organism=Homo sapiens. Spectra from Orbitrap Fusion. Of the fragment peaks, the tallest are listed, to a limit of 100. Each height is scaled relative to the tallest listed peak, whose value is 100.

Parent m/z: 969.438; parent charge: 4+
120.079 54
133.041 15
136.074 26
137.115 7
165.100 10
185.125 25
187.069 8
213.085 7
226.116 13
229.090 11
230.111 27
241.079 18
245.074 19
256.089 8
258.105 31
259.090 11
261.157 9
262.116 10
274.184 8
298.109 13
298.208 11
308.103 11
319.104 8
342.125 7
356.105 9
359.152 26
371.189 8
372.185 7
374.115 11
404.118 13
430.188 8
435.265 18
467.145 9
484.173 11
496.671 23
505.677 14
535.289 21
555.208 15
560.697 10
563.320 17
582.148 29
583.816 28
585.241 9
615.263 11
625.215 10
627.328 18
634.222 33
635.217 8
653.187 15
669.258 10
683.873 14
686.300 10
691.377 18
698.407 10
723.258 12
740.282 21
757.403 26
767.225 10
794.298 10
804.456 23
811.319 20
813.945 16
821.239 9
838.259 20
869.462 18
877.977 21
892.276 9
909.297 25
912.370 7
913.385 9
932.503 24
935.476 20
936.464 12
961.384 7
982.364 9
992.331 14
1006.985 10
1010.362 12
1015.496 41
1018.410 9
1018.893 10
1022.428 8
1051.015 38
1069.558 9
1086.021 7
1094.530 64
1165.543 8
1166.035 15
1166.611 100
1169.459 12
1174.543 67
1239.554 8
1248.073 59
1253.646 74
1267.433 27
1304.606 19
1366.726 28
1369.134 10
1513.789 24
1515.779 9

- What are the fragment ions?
  y1 +R(+10.01): 185.125
y2 +L: 298.208
y3 +H: 435.265
y4 +Q: 563.320
y5 +Q: 691.377
y6 +L: 804.456
y7 +Q: 932.503
y8 +H: 1069.558
y8++: 535.289
y9 +P: 1166.611
y9++: 583.816
y10 +S: 1253.646
y10++: 627.328
y11 +L: 1366.726
y11++: 683.873
y12 +F: 1513.789
y12++: 757.403
y13++ +L: 813.945
y14++ +Q: 877.977
y15++ +D: 935.476
y16++ +C(+57.02): 1015.496
y17++ +A: 1051.015
y18++ +S: 1094.530
y19++ +C(+57.02): 1174.543
y20++ +F: 1248.073
y21++ +L: 1304.606
y22++ +E: 1369.134
b2 +NN: 229.090
b5 +S(+79.97)GE: 582.148
b6 +A: 653.187
b8 +GG: 767.225
b9 +A: 838.259
b10 +A: 909.297
b11 +T: 1010.362
b13 +QE: 1267.433
y14-NH3++: 869.462
y16-NH3++: 1006.985
y18-NH3++: 1086.021
y19-H2O++: 1165.543
y19-NH3++: 1166.035
y20-NH3++: 1239.554
b3-H3PO4: 298.109
b5-H3PO4: 484.173
b6-H3PO4: 555.208
b8-H3PO4: 669.258
b9-H3PO4: 740.282
b9-NH3: 821.239
b10-H3PO4: 811.319
b10-NH3: 892.276
b11-H3PO4: 912.370
b11-H2O: 992.331
b13-H3PO4: 1169.459
int(GE): 187.069
int(TQ): 230.111
int(QE): 258.105
int(LF): 261.157
int(FC(+57.02)): 308.103
int(C(+57.02)SA): 319.104
int(TQE): 359.152
int(QEL): 371.189
int(AATQ): 372.185
int(C(+57.02)DQ): 404.118
int(ATQE): 430.188
F immonium: 120.079
C(cam) immonium: 133.041

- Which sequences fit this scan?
  NNS(+79.97)GEAGGAATQELFC(+57.02)SAC(+57.02)DQLFLSPHQLQQHLR(+10.01)
Estimated probability: 99%
Next best: -

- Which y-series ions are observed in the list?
  y1, y2, y3, y4, y5, y6, y7, y8, y9, y10, y11, y12, y13, y14, y15, y16, y17, y18, y19, y20, y21 and y22.

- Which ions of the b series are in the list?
  b2, b5, b6, b8, b9, b10, b11 and b13.

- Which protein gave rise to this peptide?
  Zinc finger protein 574 (ZNF574, Q6ZN55), residues 296 to 329.

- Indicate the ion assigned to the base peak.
  At m/z 1166.611: y9, corresponding to the last 9 residues (PHQLQQHLR), charge 1+.